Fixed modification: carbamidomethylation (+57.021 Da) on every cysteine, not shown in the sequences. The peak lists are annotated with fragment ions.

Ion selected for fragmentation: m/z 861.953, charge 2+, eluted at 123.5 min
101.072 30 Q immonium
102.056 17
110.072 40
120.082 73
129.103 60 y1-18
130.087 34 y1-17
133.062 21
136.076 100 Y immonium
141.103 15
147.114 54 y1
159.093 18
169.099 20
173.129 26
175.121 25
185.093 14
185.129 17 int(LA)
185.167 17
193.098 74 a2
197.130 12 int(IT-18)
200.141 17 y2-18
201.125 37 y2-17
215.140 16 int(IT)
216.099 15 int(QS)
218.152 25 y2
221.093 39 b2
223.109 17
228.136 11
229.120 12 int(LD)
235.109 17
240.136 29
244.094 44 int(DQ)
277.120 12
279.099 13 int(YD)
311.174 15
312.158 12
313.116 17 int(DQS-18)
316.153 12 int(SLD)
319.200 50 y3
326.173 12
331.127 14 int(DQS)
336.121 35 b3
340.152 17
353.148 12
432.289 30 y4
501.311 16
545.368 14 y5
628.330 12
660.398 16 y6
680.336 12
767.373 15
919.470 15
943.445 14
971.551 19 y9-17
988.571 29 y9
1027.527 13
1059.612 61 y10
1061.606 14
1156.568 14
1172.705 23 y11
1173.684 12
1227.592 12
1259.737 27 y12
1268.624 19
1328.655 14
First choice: GYDQSLAQSLDIITAK
Assignment confidence: 99%
Molecular formula: C75H123N19O27; Monoisotopic mass: 1721.8836 Da; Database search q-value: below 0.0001; Protein: Aminopeptidase 2 (APE2, Q59KZ1); Location: 887-902; Observed mass: 1721.891 Da; Residues whose order the peaks leave open: G1-Y2, Q8-L10

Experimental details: Source organism: Candida albicans. Sample conditions: material: isolated mitochondria; extract: FASP trypsin digest. Proteins were cut into peptides with trypsin. Spectra were recorded on LTQ Orbitrap Elite using HCD fragmentation.